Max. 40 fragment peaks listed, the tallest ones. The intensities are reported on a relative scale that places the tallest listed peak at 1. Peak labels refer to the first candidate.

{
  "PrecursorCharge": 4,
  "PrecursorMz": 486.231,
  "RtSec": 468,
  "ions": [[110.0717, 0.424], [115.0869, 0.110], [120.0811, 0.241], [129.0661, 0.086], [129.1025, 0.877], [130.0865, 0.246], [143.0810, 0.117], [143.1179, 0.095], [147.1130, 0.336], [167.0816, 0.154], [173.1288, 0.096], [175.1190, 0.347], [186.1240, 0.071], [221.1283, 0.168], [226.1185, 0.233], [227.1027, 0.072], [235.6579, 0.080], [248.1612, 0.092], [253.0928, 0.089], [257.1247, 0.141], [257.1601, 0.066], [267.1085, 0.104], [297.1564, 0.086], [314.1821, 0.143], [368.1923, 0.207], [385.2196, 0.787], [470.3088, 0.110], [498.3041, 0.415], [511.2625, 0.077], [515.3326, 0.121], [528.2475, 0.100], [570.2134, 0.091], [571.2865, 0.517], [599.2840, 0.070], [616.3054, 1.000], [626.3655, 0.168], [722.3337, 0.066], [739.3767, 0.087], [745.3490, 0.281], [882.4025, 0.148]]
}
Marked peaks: no ion series assigned
Peptide matches: none found
Observed mass: 1940.895 Da

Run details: The peptides come from proteins digested with trypsin. Data were collected on Q Exactive.